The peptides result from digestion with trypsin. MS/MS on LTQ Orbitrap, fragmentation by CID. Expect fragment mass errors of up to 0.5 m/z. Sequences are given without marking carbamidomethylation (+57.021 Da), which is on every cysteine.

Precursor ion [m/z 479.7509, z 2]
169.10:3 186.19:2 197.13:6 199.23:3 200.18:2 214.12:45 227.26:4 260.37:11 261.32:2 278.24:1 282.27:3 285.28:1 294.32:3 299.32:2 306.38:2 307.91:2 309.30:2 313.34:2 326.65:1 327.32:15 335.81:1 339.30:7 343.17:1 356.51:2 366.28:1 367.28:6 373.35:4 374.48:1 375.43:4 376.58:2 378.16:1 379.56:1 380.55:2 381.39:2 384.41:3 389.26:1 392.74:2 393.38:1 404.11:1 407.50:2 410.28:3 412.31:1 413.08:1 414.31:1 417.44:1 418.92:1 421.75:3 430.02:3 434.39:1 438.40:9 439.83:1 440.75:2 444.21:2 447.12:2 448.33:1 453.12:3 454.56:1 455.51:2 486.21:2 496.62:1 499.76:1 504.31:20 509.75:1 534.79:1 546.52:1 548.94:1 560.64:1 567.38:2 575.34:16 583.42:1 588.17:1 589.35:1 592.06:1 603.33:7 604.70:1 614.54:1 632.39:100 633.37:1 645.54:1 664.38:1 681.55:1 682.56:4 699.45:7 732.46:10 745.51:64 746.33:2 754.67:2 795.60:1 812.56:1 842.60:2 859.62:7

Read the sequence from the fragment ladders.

The neutral mass of the precursor (m/z 479.7509, 2+) is 957.487 Da.

y ladder from the C-terminus, baseline water + proton = 19.018:
y2 260.37: +241.35 = a gap that may be K/Q + L/I (this step gives no order)
y3 375.43: +115.06 = D
y4 504.31: +128.88 = E
y5 575.34: +71.03 = A
y6 632.39: +57.05 = G
y7 745.51: +113.12 = L/I
y8 859.62: +114.11 = N
Remaining mass between the last y ion and MH+: 98.87 = V

In the b series, reading runs from the N-terminus and begins at a proton (1.007):
b2 214.12: +213.11 = a gap that may be G + R, or N + V (this step gives no order)
b3 327.32: +113.20 = L/I
b4 384.41: +57.09 = G
b5 455.51: +71.10 = A
b7 699.45: +243.94 = a gap that may be D + E, or F + P, or L/I + M, or M(+15.99) + P (this step gives no order)
Step from the final b ion to the whole peptide (MH+ - H2O): 241.03 = a gap that may be K/Q + L/I (this step gives no order)

These steps get as far as VNLGAED[gap 241.35], leaving the gaps open. L = Leu or Ile.

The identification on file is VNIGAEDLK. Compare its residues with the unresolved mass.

LK weighs 241.179, for the gap of 241.35.
The whole peptide comes to 957.513 Da, against 957.487 measured.

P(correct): 99%
Annotated peaks: b2-NH3 = 197.13, b2 = 214.12, y2 = 260.37, b3 = 327.32, b4-NH3 = 367.28, y7 2+ = 373.35, y3 = 375.43, b4 = 384.41, b5-NH3 = 438.40, b5 = 455.51, y4 = 504.31, y5 = 575.34, y6 = 632.39, y6 M+1 = 633.37, b7-NH3 = 682.56, b7 = 699.45, y7 = 745.51, y7 M+1 = 746.33, y8 = 859.62